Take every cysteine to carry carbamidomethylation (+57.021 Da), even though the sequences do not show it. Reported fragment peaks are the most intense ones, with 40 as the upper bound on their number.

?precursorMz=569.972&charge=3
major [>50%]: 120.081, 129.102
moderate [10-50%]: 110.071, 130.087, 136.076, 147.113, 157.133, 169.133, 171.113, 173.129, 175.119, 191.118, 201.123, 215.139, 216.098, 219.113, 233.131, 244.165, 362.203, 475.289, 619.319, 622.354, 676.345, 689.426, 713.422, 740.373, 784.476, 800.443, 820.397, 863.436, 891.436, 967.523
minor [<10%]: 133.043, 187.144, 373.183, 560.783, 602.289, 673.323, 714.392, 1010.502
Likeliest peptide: RAYLDGSGAQTLINTK [99%]
PTMs: none | Calculated mass: 1706.8951 Da | Backbone bonds with an ion: 8 of 15
Explained peaks:
129.102 → y1-H2O+
130.087 → y1-NH3+
136.076 → imm. Y
147.113 → y1+
216.098 → internal SGA
362.203 → y3+
373.183 → b7-H2O++
475.289 → y4+
602.289 → b5-NH3+
619.319 → b5+
676.345 → b6+
689.426 → y6+
820.397 → b8+
863.436 → a9+
891.436 → b9+

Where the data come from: Recorded for this sample: run type: standard. Fragmentation technique: HCD. Origin: chemical peptide synthesis.